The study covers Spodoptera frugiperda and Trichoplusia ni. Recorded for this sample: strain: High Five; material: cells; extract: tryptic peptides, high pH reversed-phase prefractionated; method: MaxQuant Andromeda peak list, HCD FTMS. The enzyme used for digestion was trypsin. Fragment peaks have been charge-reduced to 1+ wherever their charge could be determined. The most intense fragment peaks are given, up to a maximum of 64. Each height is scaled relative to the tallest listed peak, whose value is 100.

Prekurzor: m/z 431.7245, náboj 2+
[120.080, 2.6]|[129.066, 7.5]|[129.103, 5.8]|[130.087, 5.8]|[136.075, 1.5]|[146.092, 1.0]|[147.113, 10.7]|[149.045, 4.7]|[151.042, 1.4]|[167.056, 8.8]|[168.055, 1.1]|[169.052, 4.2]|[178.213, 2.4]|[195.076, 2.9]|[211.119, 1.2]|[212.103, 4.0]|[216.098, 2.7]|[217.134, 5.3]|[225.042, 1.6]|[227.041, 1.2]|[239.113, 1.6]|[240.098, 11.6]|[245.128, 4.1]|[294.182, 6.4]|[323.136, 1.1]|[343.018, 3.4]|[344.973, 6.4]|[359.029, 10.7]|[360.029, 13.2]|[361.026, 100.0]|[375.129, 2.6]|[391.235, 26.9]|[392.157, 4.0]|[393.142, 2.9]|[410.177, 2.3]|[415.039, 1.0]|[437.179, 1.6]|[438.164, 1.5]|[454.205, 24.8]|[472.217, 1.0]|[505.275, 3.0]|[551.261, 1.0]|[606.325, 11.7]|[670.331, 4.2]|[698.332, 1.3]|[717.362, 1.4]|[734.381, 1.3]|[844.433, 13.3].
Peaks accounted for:
147.113: y_1 +K
294.182: y_2 +F
391.235: y_3 +P
505.275: y_4 +N
606.325: y_5 +T
734.381: y_6 +Q
472.217: b_4
129.103: y_1-18
130.087: y_1-17
717.362: y_6-17
239.113: b_2-18
240.098: b_2-17
454.205: b_4-18
551.261: b_5-18
698.332: b_6-18
120.080: F immonium
Proposed peptides:
1. QQTNPFK - 99%
Mods: none
Molecular formula: C38H59N11O12
Calculated mass: 861.4345 Da
Precursor error: -0.0 ppm
Backbone bonds with an ion: 6 of 6
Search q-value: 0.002
Taxon: Trichoplusia ni
Neutral mass: 861.434 Da
Order not shown by the fragments: none